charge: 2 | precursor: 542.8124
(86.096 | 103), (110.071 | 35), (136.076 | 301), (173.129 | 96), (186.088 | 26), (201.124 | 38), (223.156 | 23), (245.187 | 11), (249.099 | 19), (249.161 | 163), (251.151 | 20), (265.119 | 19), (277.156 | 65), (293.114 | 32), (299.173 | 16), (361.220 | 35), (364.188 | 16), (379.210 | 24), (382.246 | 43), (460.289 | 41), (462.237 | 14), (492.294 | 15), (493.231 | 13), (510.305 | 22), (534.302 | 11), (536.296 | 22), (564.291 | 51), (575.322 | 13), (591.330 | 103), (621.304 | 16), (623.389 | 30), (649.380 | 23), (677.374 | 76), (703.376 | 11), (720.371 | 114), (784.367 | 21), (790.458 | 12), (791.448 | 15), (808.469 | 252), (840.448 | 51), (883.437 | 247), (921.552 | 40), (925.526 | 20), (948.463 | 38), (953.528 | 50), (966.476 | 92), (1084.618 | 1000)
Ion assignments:
ion	m/z
imm L/I	86.096
imm H	110.071
imm Y	136.076
y2	245.187
a2	249.161
b2	277.156
internal-LGQ	299.173
internal-IQH	379.210
y3	382.246
b4	462.237
y4-H2O	492.294
y4	510.305
prec-NH3++	534.302
b5	575.322
y5	623.389
b6	703.376
y7-NH3	791.448
y7	808.469
y8	921.552
a8	925.526
b8	953.528
prec	1084.618
Top hit: YLGQIQHIL
Chance of being right: 99%
Calculated mass: 1083.6077 Da | Precursor mass error: +2.4 ppm | Protein match: Thymidylate synthase (TYMS, P04818) | Residues: 33-41 | Order not fixed by the main ion series: G3-Q4
Likely also present: SLYEMVSRV (2+), giving b2 201.124, y3 361.220, b3 364.188, y4 460.289, b4 493.231, y5 591.330, y6 720.371, y7 883.437, b8 966.476

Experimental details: The sample originates from Homo sapiens. The sample: run type: fraction series; strain: SK-N-MC expressing HLA-A*02:01; material: cells; health: Ewing sarcoma; treatment: untreated; extract: HLA class I peptides (bb7.2 immunoprecipitation); fraction: 6. These peptides were analyzed without prior protease digestion. Run on Orbitrap Fusion.